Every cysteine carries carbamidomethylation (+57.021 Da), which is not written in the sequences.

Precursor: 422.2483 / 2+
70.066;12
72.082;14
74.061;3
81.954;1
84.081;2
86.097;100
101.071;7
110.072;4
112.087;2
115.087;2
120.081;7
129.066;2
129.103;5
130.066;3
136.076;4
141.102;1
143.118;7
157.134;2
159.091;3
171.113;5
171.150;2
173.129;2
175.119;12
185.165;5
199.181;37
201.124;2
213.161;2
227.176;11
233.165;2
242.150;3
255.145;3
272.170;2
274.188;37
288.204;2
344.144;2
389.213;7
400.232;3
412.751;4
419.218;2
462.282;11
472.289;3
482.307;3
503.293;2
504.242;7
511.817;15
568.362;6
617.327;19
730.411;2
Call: LLLDDVR
Estimated confidence: high
Modifications: none; Elemental formula: C37H66N10O12; Calculated mass: 842.4862 Da; Matched intensity: 64%; Bond coverage: 6 of 6
Fragment matches:
y(1)+ 175.119
y(2)+ 274.188
y(3)+ 389.213
y(4)+ 504.242
y(5)+ 617.327
y(6)+ 730.411
b(2)+ 227.176
a(2)+ 199.181
internal LDD 344.144
imm. V 72.082
imm. L/I 86.097
imm. R-NH3 112.087

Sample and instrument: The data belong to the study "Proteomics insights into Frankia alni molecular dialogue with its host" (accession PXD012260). The sample was taken from Frankia alni ACN14a. Experimental condition: strain: ACN14a. Digestion was done with trypsin. Instrument: Q Exactive.